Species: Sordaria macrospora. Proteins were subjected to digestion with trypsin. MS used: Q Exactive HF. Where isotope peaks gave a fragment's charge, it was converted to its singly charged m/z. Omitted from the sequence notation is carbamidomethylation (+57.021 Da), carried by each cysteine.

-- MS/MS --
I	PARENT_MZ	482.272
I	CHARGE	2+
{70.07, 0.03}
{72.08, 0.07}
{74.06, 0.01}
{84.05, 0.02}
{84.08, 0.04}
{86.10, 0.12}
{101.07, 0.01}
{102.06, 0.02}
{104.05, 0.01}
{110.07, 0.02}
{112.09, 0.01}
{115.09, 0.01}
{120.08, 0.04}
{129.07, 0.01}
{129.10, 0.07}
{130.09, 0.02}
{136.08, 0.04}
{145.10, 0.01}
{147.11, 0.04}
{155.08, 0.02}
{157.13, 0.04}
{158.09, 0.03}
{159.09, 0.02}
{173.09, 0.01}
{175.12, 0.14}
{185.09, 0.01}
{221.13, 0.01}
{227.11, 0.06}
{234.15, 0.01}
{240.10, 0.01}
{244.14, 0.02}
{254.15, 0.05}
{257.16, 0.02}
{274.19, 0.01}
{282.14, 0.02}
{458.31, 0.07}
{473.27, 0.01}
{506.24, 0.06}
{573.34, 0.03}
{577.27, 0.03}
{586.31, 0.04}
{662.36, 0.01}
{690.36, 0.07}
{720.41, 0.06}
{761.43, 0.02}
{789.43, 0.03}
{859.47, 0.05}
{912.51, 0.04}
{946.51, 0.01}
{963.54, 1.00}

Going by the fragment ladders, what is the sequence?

The 2+ precursor at m/z 482.272 corresponds to a neutral mass of 962.529 Da.

y fragments, read from the C-terminus, starting with one water and one proton (19.018):
y1 175.12: +156.10 = R
y2 274.19: +99.07 = V
y4 458.31: +184.12 = tentatively A + L/I, order unknown
y5 573.34: +115.03 = D
y6 720.41: +147.07 = F
Delta mass, final y ion to intact peptide (MH+): 243.13 = tentatively D + K, or R + S, order unknown

b series, read from the N-terminus, beginning at a proton (1.007):
b2 244.14: +243.13 = tentatively D + K, or R + S, order unknown
b4 506.24: +262.10 = tentatively D + F, or M + M, order unknown
b5 577.27: +71.03 = A
b6 690.36: +113.09 = L/I
b7 789.43: +99.07 = V
End of the b ladder to MH+ - H2O: 156.10 = R

Reading, N- to C-terminus: [243.13]FDALVR (unresolved stretches are given as masses). Leu and Ile weigh the same, so both are written L.

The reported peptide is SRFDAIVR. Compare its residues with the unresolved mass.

243.13 = SR (calculated 243.133)
Whole peptide: calculated 962.530 Da, measured 962.529.

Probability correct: 99%
Labelled peaks: y1 +R at 175.12, y2 +V at 274.19, y4 +AI at 458.31, y5 +D at 573.34, y6 +F at 720.41, b2 +SR at 244.14, b4 +FD at 506.24, b5 +A at 577.27, b6 +I at 690.36, b7 +V at 789.43, y1-NH3 at 158.09, y2-NH3 at 257.16, y7-NH3 at 859.47, b2-NH3 at 227.11, a6 at 662.36, a7 at 761.43, p-H2O++ at 473.27, p at 963.54, immonium V at 72.08, immonium L/I at 86.10, immonium R-NH3 at 112.09, immonium F at 120.08